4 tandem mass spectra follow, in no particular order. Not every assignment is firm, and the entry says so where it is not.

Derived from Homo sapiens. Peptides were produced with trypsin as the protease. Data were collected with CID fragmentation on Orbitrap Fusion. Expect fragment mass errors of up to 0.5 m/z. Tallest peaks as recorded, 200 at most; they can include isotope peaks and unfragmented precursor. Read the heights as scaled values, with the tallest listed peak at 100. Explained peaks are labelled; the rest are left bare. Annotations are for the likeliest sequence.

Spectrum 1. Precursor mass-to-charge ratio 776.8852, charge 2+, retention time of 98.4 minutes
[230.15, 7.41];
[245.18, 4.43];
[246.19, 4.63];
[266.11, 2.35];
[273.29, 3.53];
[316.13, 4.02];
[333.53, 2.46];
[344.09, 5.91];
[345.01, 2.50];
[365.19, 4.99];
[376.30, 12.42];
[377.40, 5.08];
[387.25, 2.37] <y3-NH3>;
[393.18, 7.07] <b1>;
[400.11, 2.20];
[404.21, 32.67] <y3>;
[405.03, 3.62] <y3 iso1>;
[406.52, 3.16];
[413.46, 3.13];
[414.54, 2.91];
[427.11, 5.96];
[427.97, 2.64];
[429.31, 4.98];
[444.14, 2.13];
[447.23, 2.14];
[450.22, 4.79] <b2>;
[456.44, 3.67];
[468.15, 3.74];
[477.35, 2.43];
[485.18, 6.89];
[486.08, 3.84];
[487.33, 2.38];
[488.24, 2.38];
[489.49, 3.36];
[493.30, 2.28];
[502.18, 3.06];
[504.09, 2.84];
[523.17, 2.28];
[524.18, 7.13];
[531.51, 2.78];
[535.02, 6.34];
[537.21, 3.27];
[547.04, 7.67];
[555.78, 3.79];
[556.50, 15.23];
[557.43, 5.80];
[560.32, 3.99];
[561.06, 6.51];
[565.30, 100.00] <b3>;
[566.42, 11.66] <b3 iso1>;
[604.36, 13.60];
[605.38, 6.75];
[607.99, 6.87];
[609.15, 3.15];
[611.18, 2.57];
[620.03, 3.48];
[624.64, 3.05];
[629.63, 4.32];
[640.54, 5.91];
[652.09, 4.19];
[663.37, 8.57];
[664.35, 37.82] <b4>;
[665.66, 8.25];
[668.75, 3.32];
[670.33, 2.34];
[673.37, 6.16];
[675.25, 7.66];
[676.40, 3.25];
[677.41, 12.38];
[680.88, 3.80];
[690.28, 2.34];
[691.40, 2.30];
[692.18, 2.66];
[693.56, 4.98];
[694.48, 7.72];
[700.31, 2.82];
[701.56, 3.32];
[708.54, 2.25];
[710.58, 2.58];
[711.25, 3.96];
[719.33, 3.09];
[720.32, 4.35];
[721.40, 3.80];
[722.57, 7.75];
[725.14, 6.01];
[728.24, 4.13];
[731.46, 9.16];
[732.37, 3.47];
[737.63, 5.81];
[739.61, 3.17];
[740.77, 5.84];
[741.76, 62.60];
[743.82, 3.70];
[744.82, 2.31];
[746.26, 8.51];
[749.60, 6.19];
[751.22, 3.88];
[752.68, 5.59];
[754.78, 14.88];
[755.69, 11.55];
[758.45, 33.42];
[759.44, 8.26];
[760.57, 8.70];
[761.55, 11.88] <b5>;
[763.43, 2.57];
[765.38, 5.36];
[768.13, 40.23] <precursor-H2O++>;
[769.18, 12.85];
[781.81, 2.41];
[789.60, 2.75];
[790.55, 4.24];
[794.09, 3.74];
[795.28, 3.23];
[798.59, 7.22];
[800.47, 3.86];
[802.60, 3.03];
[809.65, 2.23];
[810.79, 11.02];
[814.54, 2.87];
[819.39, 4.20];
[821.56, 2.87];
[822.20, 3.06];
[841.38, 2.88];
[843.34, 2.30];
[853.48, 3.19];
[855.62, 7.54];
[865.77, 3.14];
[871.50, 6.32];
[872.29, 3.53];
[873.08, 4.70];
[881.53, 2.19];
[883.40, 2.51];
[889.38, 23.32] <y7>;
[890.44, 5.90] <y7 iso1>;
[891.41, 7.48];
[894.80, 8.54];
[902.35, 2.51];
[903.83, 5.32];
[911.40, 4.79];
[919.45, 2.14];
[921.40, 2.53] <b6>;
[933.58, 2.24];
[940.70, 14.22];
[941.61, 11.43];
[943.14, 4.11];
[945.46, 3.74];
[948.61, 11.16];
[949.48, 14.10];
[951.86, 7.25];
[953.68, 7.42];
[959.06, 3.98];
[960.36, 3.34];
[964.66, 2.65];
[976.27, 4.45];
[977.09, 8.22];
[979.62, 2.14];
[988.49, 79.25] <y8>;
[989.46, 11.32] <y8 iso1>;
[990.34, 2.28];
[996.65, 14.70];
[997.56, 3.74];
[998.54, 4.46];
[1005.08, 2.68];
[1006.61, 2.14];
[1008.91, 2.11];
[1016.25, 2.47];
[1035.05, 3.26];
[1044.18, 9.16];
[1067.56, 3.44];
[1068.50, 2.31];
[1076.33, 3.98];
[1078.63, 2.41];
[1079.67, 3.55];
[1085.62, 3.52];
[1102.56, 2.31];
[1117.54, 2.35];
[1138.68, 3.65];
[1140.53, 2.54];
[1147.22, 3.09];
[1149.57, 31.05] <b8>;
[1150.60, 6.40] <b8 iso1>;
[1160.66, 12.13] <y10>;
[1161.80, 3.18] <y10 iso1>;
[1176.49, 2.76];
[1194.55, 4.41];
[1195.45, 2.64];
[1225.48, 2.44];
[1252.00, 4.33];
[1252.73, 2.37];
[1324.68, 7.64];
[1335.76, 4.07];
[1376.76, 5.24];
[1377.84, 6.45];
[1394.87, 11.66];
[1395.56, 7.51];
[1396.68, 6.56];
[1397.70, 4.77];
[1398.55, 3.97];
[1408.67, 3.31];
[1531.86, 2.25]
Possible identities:
- (tmt)-YGDVPC(cam)LDQTR | likely, 65%

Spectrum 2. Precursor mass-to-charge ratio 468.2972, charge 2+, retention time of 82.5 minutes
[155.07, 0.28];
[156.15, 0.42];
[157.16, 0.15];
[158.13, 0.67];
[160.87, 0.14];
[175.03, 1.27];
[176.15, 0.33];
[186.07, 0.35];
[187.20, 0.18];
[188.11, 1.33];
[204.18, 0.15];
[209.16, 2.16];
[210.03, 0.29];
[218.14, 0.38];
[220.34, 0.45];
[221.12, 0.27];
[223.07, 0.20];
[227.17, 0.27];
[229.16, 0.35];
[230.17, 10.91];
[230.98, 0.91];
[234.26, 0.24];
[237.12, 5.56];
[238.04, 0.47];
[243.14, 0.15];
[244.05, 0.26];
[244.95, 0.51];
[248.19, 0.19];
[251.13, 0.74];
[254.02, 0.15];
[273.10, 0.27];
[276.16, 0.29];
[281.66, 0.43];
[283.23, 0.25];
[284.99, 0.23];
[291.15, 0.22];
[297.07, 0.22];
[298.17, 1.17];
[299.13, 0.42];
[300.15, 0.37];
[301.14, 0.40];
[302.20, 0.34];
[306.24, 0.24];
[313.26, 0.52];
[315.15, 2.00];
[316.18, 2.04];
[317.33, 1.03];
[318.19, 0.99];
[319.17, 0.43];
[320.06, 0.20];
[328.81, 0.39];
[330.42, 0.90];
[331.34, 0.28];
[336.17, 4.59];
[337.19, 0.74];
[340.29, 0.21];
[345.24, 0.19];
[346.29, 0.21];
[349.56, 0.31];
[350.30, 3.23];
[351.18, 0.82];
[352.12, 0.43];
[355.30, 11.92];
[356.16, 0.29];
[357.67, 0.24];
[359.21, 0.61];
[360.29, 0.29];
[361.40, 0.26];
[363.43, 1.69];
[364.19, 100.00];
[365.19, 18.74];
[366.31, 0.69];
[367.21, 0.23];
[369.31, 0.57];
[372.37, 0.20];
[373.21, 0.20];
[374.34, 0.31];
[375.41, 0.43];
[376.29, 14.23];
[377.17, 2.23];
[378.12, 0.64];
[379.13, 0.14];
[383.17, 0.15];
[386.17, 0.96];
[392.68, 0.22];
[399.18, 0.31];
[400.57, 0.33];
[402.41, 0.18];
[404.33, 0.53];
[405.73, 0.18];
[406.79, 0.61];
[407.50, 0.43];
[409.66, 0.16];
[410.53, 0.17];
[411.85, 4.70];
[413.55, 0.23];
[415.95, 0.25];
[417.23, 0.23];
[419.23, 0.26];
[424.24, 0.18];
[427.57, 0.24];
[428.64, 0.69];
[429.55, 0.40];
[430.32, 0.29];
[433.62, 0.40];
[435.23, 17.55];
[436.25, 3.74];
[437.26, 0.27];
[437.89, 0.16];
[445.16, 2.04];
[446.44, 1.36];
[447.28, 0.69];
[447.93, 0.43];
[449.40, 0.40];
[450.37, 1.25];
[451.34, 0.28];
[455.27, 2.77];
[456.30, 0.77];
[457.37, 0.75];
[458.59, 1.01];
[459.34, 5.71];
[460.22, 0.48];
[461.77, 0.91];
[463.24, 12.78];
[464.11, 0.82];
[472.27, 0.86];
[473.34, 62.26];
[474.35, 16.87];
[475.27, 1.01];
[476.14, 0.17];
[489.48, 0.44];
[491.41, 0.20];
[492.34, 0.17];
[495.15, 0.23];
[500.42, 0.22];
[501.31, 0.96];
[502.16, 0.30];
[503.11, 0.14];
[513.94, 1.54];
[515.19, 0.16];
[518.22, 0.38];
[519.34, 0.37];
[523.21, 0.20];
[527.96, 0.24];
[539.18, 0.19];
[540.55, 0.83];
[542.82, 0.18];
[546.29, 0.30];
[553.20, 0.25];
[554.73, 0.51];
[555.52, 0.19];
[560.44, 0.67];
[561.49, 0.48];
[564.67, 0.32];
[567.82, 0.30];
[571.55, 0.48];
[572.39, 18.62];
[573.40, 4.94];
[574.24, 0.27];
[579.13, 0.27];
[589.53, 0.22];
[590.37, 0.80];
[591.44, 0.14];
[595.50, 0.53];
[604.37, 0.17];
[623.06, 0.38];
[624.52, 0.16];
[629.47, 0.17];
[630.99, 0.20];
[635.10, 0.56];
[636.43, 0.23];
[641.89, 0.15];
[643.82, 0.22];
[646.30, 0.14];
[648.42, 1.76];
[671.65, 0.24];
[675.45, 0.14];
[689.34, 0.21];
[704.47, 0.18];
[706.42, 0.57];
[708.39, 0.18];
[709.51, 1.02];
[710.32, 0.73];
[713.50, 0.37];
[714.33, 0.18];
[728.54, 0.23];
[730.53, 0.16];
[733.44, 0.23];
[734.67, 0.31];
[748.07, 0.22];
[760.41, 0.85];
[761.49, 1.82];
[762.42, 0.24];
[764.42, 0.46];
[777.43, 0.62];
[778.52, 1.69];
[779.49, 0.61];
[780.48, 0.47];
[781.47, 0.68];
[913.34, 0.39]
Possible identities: no reliable match

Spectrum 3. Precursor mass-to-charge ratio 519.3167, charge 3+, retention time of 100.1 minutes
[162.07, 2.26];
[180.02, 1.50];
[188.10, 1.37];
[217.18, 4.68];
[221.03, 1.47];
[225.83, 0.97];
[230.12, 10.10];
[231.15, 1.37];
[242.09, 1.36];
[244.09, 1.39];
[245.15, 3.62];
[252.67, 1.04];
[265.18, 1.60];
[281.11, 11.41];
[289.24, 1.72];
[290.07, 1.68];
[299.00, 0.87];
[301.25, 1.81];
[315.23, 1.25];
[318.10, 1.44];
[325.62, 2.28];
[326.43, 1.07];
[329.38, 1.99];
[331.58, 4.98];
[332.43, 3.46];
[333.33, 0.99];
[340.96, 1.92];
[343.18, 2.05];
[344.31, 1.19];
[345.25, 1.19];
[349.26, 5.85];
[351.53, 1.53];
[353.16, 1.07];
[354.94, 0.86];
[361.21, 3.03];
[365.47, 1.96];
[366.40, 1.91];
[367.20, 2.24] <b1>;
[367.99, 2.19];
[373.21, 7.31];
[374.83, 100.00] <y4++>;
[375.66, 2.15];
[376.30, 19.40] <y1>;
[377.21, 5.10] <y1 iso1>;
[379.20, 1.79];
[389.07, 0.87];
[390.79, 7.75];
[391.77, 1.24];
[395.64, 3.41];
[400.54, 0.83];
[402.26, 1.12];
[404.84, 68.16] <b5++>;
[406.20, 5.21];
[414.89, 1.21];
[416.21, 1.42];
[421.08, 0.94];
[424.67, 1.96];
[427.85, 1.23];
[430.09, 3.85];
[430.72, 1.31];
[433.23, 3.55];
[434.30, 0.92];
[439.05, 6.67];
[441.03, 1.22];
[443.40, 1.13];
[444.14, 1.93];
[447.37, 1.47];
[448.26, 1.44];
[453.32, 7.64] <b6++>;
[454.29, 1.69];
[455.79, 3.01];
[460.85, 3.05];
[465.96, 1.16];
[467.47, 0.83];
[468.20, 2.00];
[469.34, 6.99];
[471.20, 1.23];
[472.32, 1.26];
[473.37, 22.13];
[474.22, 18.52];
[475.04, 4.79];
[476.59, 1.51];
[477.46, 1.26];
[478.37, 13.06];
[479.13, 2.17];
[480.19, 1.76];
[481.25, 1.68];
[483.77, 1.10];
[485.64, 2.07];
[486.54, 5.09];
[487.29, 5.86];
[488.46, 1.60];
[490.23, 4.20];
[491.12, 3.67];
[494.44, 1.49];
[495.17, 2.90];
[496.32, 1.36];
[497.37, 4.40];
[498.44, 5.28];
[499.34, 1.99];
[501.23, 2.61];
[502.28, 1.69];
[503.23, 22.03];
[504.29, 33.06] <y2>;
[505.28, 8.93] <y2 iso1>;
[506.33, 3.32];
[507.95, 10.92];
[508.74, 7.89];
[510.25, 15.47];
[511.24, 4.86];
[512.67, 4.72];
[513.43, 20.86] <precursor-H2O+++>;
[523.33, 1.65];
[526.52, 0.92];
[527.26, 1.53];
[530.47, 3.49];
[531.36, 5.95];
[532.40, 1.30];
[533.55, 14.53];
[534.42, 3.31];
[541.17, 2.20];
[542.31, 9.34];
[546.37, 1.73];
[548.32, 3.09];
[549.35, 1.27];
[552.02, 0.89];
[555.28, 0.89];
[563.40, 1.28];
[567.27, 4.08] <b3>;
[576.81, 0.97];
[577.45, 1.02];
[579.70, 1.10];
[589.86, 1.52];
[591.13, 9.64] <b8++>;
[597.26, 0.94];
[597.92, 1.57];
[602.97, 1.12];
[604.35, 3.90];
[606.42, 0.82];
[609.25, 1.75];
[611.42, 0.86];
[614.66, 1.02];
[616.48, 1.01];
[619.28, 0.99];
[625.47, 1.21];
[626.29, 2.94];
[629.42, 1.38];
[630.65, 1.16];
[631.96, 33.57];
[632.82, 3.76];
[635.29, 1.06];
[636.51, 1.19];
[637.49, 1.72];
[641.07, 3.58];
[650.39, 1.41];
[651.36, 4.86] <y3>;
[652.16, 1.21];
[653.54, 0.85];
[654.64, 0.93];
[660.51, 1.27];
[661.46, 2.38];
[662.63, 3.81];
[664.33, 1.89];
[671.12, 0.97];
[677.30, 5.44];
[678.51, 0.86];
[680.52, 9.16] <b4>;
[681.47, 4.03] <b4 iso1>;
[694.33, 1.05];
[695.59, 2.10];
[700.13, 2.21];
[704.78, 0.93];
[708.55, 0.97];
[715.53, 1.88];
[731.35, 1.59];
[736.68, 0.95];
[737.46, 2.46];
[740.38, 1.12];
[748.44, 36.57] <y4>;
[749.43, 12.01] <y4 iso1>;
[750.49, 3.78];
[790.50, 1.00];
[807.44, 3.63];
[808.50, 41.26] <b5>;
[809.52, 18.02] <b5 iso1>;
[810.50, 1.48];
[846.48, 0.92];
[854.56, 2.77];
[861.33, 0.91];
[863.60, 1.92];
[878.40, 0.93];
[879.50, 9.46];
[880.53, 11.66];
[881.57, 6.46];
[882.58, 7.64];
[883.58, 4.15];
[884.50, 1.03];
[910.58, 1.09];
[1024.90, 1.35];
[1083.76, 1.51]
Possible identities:
- (tmt)-HLSLQPFQK(tmt) | very likely, 90%
PTMs: a TMT 6/10/11-plex tag on the N-terminus and a TMT 6/10/11-plex tag on K9 | Elemental formula: C67[13C]8H120N16[15N]2O17 | Precursor mass error: -0.3 ppm | Taxon: Homo sapiens

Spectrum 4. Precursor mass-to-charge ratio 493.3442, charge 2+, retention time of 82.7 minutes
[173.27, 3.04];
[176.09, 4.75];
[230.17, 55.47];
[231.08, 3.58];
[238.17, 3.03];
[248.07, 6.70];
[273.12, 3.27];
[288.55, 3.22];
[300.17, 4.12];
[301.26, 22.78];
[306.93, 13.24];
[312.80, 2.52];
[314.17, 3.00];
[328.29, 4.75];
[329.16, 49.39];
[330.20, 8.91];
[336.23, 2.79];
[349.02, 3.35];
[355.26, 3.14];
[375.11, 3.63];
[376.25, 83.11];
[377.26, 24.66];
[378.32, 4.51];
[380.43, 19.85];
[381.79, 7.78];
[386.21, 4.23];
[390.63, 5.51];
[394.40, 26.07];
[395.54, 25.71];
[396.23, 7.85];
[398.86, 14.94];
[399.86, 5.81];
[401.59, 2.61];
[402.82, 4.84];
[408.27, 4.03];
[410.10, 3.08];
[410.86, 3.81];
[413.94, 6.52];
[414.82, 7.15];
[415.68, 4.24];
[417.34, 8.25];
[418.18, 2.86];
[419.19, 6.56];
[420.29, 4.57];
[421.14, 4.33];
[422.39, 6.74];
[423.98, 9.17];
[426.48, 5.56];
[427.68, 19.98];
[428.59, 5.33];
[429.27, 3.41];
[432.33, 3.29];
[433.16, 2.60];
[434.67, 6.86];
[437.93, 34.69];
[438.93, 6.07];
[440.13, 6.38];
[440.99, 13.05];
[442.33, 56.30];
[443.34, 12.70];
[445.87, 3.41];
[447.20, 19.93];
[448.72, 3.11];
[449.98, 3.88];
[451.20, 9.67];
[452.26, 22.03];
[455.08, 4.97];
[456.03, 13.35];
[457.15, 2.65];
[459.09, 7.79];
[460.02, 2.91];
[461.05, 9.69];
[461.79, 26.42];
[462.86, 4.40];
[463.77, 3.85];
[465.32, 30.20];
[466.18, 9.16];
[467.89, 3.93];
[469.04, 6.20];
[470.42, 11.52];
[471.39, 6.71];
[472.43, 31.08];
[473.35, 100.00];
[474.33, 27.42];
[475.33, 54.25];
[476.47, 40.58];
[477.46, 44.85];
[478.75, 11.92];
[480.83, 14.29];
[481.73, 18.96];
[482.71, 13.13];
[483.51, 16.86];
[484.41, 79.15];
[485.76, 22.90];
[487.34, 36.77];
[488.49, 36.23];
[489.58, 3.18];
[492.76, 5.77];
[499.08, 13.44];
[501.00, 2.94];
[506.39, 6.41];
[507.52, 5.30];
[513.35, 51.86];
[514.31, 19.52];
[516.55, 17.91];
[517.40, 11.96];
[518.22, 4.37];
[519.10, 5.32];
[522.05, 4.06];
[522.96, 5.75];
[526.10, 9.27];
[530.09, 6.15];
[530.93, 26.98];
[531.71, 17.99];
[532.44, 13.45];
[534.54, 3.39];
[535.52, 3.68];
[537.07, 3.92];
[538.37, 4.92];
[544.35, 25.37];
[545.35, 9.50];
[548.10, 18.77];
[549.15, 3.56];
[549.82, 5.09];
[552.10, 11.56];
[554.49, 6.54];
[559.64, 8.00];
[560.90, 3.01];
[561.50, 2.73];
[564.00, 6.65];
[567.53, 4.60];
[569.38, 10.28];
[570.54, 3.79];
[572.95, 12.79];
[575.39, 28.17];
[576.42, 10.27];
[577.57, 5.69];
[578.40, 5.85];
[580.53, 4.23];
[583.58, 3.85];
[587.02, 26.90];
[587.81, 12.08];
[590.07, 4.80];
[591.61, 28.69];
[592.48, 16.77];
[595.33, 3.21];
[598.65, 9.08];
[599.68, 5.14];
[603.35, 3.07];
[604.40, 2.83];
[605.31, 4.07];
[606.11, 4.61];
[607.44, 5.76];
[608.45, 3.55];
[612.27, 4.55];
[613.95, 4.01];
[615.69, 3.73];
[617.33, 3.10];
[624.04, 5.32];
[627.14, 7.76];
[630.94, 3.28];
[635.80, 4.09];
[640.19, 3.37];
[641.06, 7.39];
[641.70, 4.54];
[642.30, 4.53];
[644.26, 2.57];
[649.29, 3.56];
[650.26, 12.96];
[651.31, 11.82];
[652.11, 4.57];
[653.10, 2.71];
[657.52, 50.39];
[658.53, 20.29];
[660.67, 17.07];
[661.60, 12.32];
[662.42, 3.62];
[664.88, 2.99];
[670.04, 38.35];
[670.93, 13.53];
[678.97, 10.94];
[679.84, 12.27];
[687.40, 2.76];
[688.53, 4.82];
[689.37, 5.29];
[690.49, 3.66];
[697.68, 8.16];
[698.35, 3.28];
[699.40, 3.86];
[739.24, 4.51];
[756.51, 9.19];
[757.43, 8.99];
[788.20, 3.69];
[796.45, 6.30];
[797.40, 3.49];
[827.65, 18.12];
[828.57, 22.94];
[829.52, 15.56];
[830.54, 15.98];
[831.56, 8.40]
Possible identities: no confident match